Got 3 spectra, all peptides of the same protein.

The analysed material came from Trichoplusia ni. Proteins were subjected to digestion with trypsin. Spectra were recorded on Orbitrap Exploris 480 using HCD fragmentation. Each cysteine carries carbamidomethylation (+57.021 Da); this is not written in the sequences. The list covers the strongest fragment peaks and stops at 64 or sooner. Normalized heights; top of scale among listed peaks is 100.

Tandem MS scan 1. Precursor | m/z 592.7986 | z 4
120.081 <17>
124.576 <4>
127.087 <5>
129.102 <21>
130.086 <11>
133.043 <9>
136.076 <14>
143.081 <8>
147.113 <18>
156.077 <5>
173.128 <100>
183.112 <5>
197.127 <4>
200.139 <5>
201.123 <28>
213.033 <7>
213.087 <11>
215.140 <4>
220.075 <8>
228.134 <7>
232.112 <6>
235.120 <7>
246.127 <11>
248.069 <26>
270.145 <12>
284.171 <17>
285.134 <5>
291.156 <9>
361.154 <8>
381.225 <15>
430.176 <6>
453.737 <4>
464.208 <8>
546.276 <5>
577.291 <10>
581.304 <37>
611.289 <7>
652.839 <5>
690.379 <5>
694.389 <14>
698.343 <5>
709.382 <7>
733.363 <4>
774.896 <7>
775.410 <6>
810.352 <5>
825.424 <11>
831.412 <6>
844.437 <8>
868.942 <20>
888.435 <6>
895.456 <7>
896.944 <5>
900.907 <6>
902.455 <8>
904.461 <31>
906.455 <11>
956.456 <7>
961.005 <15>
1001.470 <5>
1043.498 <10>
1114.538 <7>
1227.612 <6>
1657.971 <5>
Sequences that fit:
  SLSCLASTMIRQNPDLPEAHK, secure, 99%
Ions assigned: 129.102 [y1-H2O+] | 130.086 [y1-NH3+] | 133.043 [imm(C(cam))] | 147.113 [y1+] | 173.128 [a2+] | 183.112 [b2-H2O+] | 201.123 [b2+] | 213.087 [internal PD] | 220.075 [internal SC-CO] | 248.069 [internal SC] | 270.145 [b3-H2O+] | 284.171 [y2+] | 291.156 [y5++] | 361.154 [internal LSC] | 430.176 [b4-H2O+] | 453.737 [y8++] | 581.304 [y5+] | 652.839 [y11++] | 694.389 [y6+] | 709.382 [y12++] | 774.896 [y13++] | 825.424 [y14++] | 868.942 [y15++] | 895.456 [y16-H2O++] | 904.461 [y16++] | 961.005 [y17++]

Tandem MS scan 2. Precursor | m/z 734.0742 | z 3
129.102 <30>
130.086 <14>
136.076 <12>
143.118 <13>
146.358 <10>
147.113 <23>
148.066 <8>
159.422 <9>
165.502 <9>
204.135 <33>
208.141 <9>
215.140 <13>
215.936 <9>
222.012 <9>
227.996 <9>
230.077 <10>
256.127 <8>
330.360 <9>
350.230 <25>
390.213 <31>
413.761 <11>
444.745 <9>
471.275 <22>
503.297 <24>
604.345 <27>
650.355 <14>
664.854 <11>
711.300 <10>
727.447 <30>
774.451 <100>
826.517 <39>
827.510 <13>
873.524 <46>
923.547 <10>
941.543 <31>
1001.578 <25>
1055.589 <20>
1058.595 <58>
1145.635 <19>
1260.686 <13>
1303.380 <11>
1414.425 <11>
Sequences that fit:
  KREVTLVDNSGGAVGLTLWGK, secure, 99%
Ions assigned: 129.102 [y1-H2O+] | 130.086 [y1-NH3+] | 147.113 [y1+] | 204.135 [y2+] | 215.140 [internal TL] | 230.077 [internal DN] | 390.213 [y3+] | 413.761 [b7++] | 471.275 [b8++] | 503.297 [y4+] | 604.345 [y5+] | 727.447 [b6+] | 774.451 [y7+] | 826.517 [b7+] | 873.524 [y8+] | 941.543 [b8+] | 1001.578 [y10+] | 1055.589 [b9+] | 1058.595 [y11+] | 1145.635 [y12+]

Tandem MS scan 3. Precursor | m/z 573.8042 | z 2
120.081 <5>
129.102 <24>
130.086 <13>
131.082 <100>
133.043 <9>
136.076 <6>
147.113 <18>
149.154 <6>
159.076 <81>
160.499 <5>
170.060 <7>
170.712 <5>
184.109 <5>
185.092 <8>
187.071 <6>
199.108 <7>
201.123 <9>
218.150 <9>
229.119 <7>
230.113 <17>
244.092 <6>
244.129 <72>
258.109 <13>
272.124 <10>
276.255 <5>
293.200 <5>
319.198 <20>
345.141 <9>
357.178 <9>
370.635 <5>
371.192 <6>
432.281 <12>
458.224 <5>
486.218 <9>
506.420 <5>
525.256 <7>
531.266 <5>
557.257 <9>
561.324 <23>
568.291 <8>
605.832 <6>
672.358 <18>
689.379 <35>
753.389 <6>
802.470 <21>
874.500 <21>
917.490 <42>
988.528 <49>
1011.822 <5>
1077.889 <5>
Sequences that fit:
  SAADLQELTAK, secure, 99%
Ions assigned: 129.102 [y1-H2O+] | 130.086 [y1-NH3+] | 131.082 [a2+] | 147.113 [y1+] | 159.076 [b2+] | 187.071 [internal AD] | 201.123 [y2-NH3+] | 218.150 [y2+] | 229.119 [internal DL] | 230.113 [b3+] | 258.109 [internal QE] | 319.198 [y3+] | 345.141 [b4+] | 357.178 [internal DLQ] | 371.192 [internal LQE] | 432.281 [y4+] | 458.224 [b5+] | 486.218 [internal DLQE] | 561.324 [y5+] | 672.358 [y6-NH3+] | 689.379 [y6+] | 802.470 [y7+] | 917.490 [y8+] | 988.528 [y9+]

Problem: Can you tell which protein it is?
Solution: Replication protein A subunit (LOC113498438, A0A7E5W1Q7).

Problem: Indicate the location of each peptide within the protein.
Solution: SAADLQELTAK (310-320), KREVTLVDNSGGAVGLTLWGK (328-348), SLSCLASTMIRQNPDLPEAHK (376-396).

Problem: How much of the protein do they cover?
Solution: 9% of the sequence (53 out of 603 residues).